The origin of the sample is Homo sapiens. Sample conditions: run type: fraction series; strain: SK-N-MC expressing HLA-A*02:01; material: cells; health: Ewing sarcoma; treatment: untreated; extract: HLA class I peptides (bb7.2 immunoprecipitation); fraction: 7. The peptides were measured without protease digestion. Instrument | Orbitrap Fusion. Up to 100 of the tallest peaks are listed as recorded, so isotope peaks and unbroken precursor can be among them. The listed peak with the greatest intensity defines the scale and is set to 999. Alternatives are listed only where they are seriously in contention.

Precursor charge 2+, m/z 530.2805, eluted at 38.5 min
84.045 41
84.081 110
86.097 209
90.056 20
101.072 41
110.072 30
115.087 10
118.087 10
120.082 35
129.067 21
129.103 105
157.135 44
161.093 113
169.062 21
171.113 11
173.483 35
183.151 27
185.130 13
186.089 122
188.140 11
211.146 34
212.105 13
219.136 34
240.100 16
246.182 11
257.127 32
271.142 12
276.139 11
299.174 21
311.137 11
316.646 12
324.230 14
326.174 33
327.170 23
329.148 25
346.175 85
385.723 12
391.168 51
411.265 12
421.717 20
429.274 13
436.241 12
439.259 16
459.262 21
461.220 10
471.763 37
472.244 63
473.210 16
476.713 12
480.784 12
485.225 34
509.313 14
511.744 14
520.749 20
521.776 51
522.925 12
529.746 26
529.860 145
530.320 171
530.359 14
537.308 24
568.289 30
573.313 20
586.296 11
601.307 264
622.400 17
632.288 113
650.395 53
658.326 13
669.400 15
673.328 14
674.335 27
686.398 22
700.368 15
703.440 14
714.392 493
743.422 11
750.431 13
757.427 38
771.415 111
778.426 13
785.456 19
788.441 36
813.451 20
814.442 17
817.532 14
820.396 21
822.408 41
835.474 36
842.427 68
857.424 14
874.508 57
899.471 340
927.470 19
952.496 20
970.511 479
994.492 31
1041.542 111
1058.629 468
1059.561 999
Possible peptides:
1) KM[Oxidation]DPLIGQAA: near certain, 99%
Formula: C45H78N12O15S
Theoretical neutral mass: 1058.5430 Da
Explained intensity: 60%
Taxon: Homo sapiens
Measured neutral mass: 1058.546 Da
Fragment matches: 84.045 [imm Q-NH3]; 84.081 [imm K-NH3]; 86.097 [imm L/I]; 90.056 [y1]; 101.072 [imm Q]; 161.093 [y2]; 257.127 [GQA internal]; 271.142 [y3-H2O]; 276.139 [b2]; 299.174 [IGQ internal]; 324.230 [PLI internal]; 326.174 [DPL internal]; 327.170 [b3-CH4SO]; 329.148 [y4-NH3]; 346.175 [y4]; 391.168 [b3]; 439.259 [DPLI internal]; 459.262 [y5]; 473.210 [M[Oxidation]DPL internal]; 509.313 [PLIGQ internal]; 537.308 [b5-CH4SO]; 573.313 [a5]; 601.307 [b5]; 650.395 [b6-CH4SO]; 669.400 [y7]; 686.398 [a6]; 714.392 [b6]; 743.422 [a7]; 771.415 [b7]; 835.474 [b8-CH4SO]; 899.471 [b8]; 952.496 [b9-H2O]; 970.511 [b9]; 1059.561 [prec]